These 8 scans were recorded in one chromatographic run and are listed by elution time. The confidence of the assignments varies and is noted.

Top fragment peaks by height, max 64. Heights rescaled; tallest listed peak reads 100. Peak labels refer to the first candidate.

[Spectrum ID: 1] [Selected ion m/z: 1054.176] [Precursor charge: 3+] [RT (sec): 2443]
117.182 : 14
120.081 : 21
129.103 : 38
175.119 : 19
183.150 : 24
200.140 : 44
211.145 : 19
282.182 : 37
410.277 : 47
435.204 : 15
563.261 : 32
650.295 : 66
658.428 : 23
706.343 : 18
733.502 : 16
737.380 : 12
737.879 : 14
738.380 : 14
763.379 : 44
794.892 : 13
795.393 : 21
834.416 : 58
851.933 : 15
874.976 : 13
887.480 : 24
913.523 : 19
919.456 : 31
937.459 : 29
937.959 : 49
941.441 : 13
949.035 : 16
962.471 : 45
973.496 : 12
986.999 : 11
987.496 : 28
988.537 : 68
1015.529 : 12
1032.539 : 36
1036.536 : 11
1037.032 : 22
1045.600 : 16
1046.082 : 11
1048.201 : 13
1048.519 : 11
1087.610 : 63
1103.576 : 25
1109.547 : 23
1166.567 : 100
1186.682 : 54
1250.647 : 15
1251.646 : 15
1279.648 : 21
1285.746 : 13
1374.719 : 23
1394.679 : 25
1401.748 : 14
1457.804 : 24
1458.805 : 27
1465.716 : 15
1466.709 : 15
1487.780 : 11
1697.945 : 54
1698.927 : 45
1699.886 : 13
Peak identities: 120.081 immonium F, 175.119 y1, 435.204 y3, 563.261 y5, 650.295 y6, 706.343 b6, 763.379 y7, 834.416 y8, 919.456 b8, 962.471 y9, 1032.539 b9, 1103.576 b10, 1109.547 y10, 1166.567 y11, 1250.647 b11, 1251.646 b11 13C, 1279.648 y12, 1394.679 y13, 1465.716 y14, 1466.709 y14 13C
Candidate peptides:
  YGEEKVNVIAFGGDGGTADIGFQALSGAMER via the M+1 peak 99%
Modifications: none
Matched intensity: 37%
Cleavages seen: 17 of 30
Protein's organism: Methanococcus maripaludis

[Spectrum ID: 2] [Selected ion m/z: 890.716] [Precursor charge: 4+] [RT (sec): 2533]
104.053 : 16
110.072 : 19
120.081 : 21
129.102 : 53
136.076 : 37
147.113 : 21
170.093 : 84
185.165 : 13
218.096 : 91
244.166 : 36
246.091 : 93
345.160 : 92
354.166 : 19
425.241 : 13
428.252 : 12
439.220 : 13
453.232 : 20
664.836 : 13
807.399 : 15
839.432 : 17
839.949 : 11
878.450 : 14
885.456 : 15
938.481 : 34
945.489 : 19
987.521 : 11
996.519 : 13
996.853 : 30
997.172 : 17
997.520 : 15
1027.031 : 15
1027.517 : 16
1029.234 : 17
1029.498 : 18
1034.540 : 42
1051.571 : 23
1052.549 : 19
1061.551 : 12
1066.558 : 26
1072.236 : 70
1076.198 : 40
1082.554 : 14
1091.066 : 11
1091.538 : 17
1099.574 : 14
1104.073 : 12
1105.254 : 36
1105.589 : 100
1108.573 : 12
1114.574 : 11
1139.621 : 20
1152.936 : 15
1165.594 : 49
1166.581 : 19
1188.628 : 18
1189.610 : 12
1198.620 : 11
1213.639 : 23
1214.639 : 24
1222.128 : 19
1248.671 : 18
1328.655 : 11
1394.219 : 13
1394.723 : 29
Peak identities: 104.053 immonium M, 110.072 immonium H, 129.102 y1-H2O, 136.076 immonium Y, 147.113 y1, 218.096 a2, 246.091 b2, 345.160 b3, 425.241 internal PDVL, 428.252 internal VLNT, 439.220 y3, 938.481 y8, 945.489 y16++, 996.519 y25+++, 996.853 y25+++ 13C, 1034.540 y26+++, 1051.571 y9, 1072.236 y27+++, 1082.554 y18-NH3++, 1091.066 y18++, 1105.254 y28+++, 1105.589 y28+++ 13C, 1188.628 y10, 1198.620 y20++, 1394.219 y23++, 1394.723 y23++ 13C
Candidate peptides:
  NMVLNTVYEVSKKYPDVLYNHISGLELYEK via the M+1 peak 95%
Modifications: none
Matched intensity: 55%
Cleavages seen: 13 of 29
Protein's organism: Methanococcus maripaludis

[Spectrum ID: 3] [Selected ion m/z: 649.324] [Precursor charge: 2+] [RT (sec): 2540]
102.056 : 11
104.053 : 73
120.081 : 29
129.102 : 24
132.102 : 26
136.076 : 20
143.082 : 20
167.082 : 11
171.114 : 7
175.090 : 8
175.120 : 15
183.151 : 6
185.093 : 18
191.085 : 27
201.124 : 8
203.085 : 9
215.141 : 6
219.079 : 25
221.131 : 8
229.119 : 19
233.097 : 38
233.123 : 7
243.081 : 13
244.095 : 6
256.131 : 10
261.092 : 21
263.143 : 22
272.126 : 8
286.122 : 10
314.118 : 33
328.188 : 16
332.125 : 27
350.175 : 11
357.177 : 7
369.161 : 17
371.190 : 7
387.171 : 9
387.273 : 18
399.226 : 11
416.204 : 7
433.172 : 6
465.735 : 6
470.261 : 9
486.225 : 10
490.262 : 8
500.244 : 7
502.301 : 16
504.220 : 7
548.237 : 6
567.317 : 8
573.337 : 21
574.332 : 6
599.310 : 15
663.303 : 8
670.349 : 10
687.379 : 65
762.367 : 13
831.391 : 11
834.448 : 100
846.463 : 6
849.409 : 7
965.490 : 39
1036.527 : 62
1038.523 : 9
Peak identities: 102.056 immonium E, 104.053 immonium M, 132.102 y1, 136.076 immonium Y, 201.124 a2, 229.119 b2, 263.143 y2, 272.126 internal AAE, 328.188 b3, 350.175 y3, 357.177 internal DVAA, 371.190 internal VAAE, 399.226 b4, 470.261 b5, 599.310 b6, 762.367 b7, 831.391 b8-H2O, 849.409 b8
Candidate peptides:
  LDVAAEYSVSML 99%
Modifications: none
Matched intensity: 26%
Cleavages seen: 10 of 11
Protein's organism: Methanococcus maripaludis

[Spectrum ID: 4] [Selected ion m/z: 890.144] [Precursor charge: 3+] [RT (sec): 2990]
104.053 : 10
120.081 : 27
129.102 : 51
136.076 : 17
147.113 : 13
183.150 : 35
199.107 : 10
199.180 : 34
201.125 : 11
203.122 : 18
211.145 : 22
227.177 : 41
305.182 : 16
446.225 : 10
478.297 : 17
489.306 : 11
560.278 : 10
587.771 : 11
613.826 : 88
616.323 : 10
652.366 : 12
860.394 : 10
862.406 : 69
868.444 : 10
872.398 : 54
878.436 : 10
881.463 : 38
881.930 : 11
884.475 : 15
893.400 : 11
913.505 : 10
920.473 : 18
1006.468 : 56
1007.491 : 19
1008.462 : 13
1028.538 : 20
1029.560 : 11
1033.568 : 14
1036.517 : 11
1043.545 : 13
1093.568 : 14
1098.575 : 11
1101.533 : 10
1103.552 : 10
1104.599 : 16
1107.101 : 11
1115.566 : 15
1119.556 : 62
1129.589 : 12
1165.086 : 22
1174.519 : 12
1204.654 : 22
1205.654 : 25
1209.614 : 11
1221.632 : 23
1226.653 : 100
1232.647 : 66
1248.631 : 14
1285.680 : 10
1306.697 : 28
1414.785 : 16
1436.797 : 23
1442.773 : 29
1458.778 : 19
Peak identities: 120.081 immonium F, 129.102 y1-H2O, 136.076 immonium Y, 147.113 y1, 183.150 internal IP-CO, 199.107 internal PT, 199.180 a2, 201.125 y2-NH3, 211.145 internal IP, 227.177 b2, 305.182 y3, 489.306 y5, 613.826 y11++, 652.366 y6, 881.463 y8, 884.475 precursor-NH3+++, 1006.468 b9, 1028.538 y9, 1101.533 b10-H2O, 1119.556 b10, 1129.589 y10, 1165.086 y21++, 1204.654 a11, 1205.654 a11 13C, 1209.614 y11-NH3, 1221.632 y22++, 1226.653 y11, 1232.647 b11, 1414.785 a13, 1436.797 y13, 1442.773 b13
Candidate peptides:
  ILIDEGDEVIIPIPTFTQYAISAK with a sodium ion in place of a proton (+21.982 Da); the site is not settled 90%
Protein's organism: Methanococcus maripaludis

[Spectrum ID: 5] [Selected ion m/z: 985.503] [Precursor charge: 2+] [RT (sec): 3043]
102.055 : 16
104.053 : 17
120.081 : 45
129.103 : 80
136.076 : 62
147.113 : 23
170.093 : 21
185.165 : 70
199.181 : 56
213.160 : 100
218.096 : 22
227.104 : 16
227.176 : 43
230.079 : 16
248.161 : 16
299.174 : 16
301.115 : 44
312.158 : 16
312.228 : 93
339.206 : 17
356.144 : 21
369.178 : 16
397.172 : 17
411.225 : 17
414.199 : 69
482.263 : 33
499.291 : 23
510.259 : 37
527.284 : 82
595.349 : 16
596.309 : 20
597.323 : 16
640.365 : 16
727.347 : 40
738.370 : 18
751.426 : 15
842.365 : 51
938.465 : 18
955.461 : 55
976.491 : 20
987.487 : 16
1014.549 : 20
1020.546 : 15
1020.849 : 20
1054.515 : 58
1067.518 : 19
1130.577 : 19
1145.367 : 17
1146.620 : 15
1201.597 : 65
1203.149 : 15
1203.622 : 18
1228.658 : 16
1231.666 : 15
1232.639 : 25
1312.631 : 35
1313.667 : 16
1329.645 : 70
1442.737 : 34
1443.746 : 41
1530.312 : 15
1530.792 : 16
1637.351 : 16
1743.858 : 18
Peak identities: 104.053 immonium M, 120.081 immonium F, 129.103 y1-H2O, 136.076 immonium Y, 147.113 y1, 185.165 internal VI-CO, 199.181 a2, 213.160 internal VI, 227.176 b2, 230.079 internal DN, 248.161 y2, 299.174 internal NAI, 301.115 internal DNA, 411.225 y3, 414.199 internal IDNA, 482.263 y4, 499.291 a5, 510.259 b5-NH3, 527.284 b5, 596.309 y5, 640.365 b6, 727.347 y6, 842.365 y7, 955.461 y8, 976.491 precursor-NH3++, 1201.597 y10, 1312.631 y11-NH3, 1329.645 y11, 1442.737 y12, 1443.746 y12 13C
Candidate peptides:
  IIDNAIQFVIDMNAYTK via the M+1 peak 85%
Modifications: none
Matched intensity: 65%
Cleavages seen: 12 of 16
Protein's organism: Methanococcus maripaludis

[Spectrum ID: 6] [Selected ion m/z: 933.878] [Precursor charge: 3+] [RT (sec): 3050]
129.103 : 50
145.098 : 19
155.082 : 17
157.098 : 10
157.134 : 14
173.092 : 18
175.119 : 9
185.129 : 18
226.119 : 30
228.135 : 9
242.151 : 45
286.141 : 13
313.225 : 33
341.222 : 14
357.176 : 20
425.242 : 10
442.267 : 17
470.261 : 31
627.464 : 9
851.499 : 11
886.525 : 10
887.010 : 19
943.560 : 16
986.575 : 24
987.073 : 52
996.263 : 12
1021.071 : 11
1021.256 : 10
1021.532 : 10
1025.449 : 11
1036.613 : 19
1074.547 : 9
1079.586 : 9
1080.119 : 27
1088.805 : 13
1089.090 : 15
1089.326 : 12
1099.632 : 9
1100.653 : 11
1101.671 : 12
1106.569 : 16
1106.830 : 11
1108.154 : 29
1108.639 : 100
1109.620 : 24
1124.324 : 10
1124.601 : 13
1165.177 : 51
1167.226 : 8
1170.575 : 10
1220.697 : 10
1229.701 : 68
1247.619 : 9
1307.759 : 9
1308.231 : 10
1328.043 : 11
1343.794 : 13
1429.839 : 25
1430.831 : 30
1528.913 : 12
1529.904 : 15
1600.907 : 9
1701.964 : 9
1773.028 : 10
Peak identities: 157.134 a2, 175.119 y1, 185.129 b2, 228.135 internal AGV, 242.151 b3, 286.141 internal GVE, 313.225 a4, 341.222 b4, 357.176 internal AGVE, 442.267 a5, 470.261 b5, 627.464 y5, 886.525 y16++, 986.575 y18++, 987.073 y18++ 13C, 1099.632 y21-NH3++, 1100.653 y9, 1220.697 y23-NH3++, 1229.701 y10, 1429.839 y12, 1430.831 y12 13C, 1528.913 y13, 1529.904 y13 13C
Candidate peptides:
  IAGVELGSVSIATAVSLETEKDLLIIR via the M+2 peak 90%
Modifications: none
Matched intensity: 41%
Cleavages seen: 12 of 26
Protein's organism: Methanococcus maripaludis

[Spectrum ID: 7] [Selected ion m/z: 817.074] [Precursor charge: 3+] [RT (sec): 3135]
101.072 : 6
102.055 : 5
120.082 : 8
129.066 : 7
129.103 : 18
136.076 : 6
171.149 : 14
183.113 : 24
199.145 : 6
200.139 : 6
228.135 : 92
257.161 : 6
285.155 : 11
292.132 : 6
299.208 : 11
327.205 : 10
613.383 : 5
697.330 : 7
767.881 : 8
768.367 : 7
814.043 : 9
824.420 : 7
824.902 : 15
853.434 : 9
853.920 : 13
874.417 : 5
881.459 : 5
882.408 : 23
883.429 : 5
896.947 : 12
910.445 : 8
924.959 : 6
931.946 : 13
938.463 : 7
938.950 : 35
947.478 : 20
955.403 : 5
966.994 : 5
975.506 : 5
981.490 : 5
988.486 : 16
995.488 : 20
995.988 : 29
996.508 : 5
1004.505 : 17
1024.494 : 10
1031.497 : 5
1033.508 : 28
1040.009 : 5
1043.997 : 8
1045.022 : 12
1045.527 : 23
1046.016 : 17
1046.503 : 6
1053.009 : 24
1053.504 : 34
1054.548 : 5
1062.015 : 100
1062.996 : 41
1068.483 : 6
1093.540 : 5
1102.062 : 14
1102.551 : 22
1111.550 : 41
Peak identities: 101.072 a2, 102.055 immonium E, 129.066 b2, 171.149 internal VV-CO, 199.145 internal VV, 200.139 a3, 228.135 b3, 299.208 a4, 327.205 b4, 767.881 y13-NH3++, 853.434 y15++, 896.947 y16++, 938.463 y17-H2O++, 938.950 y17-NH3++, 947.478 y17++, 955.403 y8, 995.988 y18-H2O++, 1024.494 y19-H2O++, 1033.508 y19++, 1053.009 y20-H2O++, 1053.504 y20-NH3++, 1062.015 y20++, 1068.483 y9, 1093.540 b22-NH3++, 1102.062 b22++, 1102.551 y21-H2O++, 1111.550 y21++
Candidate peptides:
  GAVVGGDTSGPEILKIEEALDLID with a calcium ion in place of two protons (+37.947 Da); the site is not settled 40%

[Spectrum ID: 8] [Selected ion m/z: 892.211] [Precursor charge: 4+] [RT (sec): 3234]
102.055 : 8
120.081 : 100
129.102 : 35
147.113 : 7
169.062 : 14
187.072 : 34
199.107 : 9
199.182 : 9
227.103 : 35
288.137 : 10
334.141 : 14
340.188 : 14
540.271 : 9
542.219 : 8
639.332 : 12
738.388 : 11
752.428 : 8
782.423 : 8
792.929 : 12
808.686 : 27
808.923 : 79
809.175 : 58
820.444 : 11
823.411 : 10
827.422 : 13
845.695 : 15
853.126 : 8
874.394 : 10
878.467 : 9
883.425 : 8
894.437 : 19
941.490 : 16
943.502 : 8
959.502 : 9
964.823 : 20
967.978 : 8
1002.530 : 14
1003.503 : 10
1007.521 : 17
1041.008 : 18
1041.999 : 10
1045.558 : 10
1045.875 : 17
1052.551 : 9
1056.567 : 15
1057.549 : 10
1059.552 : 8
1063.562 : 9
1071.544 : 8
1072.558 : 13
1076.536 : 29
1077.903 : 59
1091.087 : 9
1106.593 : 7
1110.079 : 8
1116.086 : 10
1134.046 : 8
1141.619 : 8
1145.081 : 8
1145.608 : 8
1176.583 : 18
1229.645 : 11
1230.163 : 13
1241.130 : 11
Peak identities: 102.055 a1, 120.081 immonium F, 129.102 y1-H2O, 147.113 y1, 169.062 b2-H2O, 187.072 b2, 334.141 b3, 340.188 internal PEI, 540.271 internal PEIAE, 542.219 b5-H2O, 639.332 internal PEIAEV, 738.388 y13++, 827.422 y22+++, 894.437 y16-NH3++, 964.823 y26+++, 1002.530 y27+++, 1041.008 y18++, 1045.558 y28+++, 1052.551 y9, 1076.536 y19++, 1077.903 y29+++, 1176.583 y21++
Candidate peptides:
  EGFPEIAEVLKSIAFEEAEHASKFVEM[+15.9949]NGVIK via the M+1 peak 90%
Modifications: oxidation on M27
Matched intensity: 45%
Cleavages seen: 12 of 31
Protein's organism: Methanococcus maripaludis

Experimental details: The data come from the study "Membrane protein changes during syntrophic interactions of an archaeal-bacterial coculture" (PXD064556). Species listed for the study: Nitratidesulfovibrio vulgaris str. Hildenborough and Methanococcus maripaludis S2. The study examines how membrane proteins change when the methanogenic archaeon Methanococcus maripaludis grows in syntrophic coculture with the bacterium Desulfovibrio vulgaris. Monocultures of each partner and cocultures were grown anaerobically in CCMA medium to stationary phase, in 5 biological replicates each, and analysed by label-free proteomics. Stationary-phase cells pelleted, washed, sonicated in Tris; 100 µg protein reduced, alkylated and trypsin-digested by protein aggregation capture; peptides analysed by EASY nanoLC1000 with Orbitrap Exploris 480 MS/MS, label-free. Experimental condition: treatment: monoculture; material: whole cells; medium: CCMA medium, anaerobic, 37 °C; time: stationary phase. Cleavage enzyme: trypsin. Instrument: Orbitrap Exploris 480 (fragmentation by HCD).